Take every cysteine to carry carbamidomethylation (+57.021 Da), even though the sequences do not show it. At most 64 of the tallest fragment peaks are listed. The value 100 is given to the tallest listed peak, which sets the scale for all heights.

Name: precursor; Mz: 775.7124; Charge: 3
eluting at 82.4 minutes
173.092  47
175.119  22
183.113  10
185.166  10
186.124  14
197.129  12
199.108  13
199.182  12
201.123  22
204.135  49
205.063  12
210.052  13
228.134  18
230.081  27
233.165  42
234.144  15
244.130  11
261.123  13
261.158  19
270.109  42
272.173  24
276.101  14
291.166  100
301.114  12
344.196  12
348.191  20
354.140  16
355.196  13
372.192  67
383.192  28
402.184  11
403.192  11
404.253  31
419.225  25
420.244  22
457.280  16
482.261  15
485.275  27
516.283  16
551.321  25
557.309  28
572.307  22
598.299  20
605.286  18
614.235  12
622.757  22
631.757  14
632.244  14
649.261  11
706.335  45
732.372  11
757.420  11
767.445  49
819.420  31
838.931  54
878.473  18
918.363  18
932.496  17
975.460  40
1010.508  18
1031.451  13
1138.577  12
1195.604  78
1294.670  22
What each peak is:
173.092 → b(2)
234.144 → y(2)
244.130 → b(3)
270.109 → PGD internal
276.101 → AGM[Oxidation] internal
301.114 → GGAD internal
383.192 → PGDL internal
420.244 → y(4)
482.261 → PGDLV internal
557.309 → y(5)
598.299 → y(12)++
632.244 → b(7)-NH3
649.261 → b(7)
767.445 → y(7)
838.931 → y(17)++
878.473 → y(8)-NH3
918.363 → b(10)
1010.508 → y(9)
1031.451 → b(11)
1138.577 → y(11)
1195.604 → y(12)
1294.670 → y(13)
Sequences that fit:
- TAAGM[Oxidation]SNPGDLVGGADQPIHSVSK - secure, 99%
Mods: oxidation on M5
Error: +3.7 ppm
Cleavages seen: 12 of 23
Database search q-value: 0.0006
Precursor neutral mass: 2324.115 Da
Order not fixed by the main ion series: T1-A2, G4-N7, P8-D10, G14-A15, D16-Q17, P18-I19, S21-V22, S23-K24

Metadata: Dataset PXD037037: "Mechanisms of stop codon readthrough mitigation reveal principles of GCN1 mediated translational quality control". The study covers Caenorhabditis elegans and Homo sapiens. Proteolytic enzyme: trypsin. The instrument in this experiment was Q Exactive HF; ions were fragmented by HCD.